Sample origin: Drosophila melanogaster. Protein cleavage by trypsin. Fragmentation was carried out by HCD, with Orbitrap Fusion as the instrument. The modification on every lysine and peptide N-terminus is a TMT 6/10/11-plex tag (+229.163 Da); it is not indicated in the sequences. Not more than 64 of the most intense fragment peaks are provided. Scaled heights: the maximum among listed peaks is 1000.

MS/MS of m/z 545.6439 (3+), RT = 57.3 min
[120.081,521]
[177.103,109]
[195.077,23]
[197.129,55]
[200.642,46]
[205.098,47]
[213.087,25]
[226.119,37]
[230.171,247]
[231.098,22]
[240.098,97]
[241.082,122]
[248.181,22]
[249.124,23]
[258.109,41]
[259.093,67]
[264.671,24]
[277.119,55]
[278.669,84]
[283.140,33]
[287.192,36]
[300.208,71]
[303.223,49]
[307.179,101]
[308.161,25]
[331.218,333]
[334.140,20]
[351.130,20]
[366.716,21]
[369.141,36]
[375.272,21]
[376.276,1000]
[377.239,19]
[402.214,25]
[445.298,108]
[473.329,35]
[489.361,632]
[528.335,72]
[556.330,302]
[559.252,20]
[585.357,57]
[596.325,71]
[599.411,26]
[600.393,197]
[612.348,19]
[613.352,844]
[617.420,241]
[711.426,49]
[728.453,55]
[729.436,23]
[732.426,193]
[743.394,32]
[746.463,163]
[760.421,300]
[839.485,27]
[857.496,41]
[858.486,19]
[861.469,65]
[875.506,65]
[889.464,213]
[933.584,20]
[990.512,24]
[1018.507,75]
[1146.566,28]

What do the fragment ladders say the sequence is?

The precursor appears at m/z 545.6439 with charge 3+; its neutral mass is 1633.910 Da.

Starting from water plus a proton (19.018), the y series reads from the C-terminus:
y1 376.276: +357.258 = K(+229.16)
y2 489.361: +113.085 = L/I
y3 617.420: +128.059 = Q
y4 746.463: +129.043 = E
y5 875.506: +129.043 = E
MH+ exceeds the last y ion by 759.41, corresponding to residues left unassigned

Reading from the N-terminal end, the b series starts at a proton (1.007):
b1 331.218: +330.211 = T with the terminal +229.16
b3 556.330: +225.112 = a gap that could be P + Q
b4 613.352: +57.022 = G
b5 760.421: +147.069 = F
b6 889.464: +129.043 = E
b7 1018.507: +129.043 = E
b8 1146.566: +128.059 = Q
From the last b ion up to MH+ less water: 470.34 = a gap that could be K(+229.16) + L/I

Combined: T<225.112>GFEEQLK. These steps give only the mass of each gap. L stands for leucine or isoleucine, which have the same mass.

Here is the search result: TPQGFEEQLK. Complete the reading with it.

- PQ: calculated 225.111, observed 225.112
Calculated mass 1633.908 Da; observed 1633.910 Da.

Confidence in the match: very strong, 99%
Marked peaks: 376.276 y(1), 613.352 b(4), 489.361 y(2), 120.081 Imm-F, 331.218 b(1), 556.330 b(3), 760.421 b(5), 230.171 whole tag, 617.420 y(3), 889.464 b(6), 600.393 y(3)-NH3, 732.426 a(5), 746.463 y(4), 241.082 EE-H2O internal, 177.103 GF-CO internal, 240.098 EQ-H2O internal, 1018.507 b(7), 528.335 a(3), 596.325 b(4)-NH3, 259.093 EE internal, 875.506 y(5), 861.469 a(6), 585.357 a(4), 728.453 y(4)-H2O, 277.119 FE internal, 303.223 a(1), 205.098 GF internal, 258.109 EQ internal, 857.496 y(5)-H2O, 226.119 PQ internal, 283.140 PQG internal, 743.394 b(5)-NH3, 1146.566 b(8), 599.411 y(3)-H2O, 990.512 a(7), 249.124 FE-CO internal, 729.436 y(4)-NH3, 231.098 EE-CO internal, 559.252 PQGFE internal, 334.140 GFE internal, 858.486 y(5)-NH3